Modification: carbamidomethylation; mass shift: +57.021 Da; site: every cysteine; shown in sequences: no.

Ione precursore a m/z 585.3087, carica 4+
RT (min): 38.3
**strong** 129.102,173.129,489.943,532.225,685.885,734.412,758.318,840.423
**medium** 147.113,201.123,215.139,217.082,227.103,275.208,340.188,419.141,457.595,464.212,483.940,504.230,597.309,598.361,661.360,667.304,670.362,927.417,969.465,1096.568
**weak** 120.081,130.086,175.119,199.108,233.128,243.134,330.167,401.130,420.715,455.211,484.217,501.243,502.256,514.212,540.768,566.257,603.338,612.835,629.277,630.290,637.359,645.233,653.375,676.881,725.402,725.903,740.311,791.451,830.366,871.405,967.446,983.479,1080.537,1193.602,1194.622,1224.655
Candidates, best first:
#1 TDSDIPEIPPSSDRTPEILKK [almost certain]
Mods: none
Chemical formula: C101H168N26O37
Calculated monoisotopic mass: 2337.2064 Da
Error: -0.3 ppm
Explained intensity: 60%
Bonds covered: 10 of 20
From protein: Phosphatidate cytidylyltransferase 1 (CDS1, Q92903)
Species: Homo sapiens
Neutral mass: 2337.206 Da
Order not fixed by the main ion series: T1-D2, S3-D4, S11-L19
Fragment matches: y1-H2O 129.102; y1-NH3 130.086; y1 147.113; int TP 199.108; int EI-CO 215.139; b2 217.082; int PE 227.103; int EI 243.134; y2 275.208; int IPE 340.188; b4-H2O 401.130; b4 419.141; int DIPE 455.211; y12^3 457.595; y13^3 489.943; a5 504.230; b5-H2O 514.212; b5 532.225; b6 629.277; y11^2 637.359; y12-H2O^2 676.881; y12^2 685.885; y13-H2O^2 725.402; y13-NH3^2 725.903; y13^2 734.412; b7-H2O 740.311; b7 758.318; b8 871.405; b18-NH3^2 967.446; b20^2 1096.568

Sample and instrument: organism=Homo sapiens. The enzyme used for digestion was trypsin. Acquired with HCD fragmentation.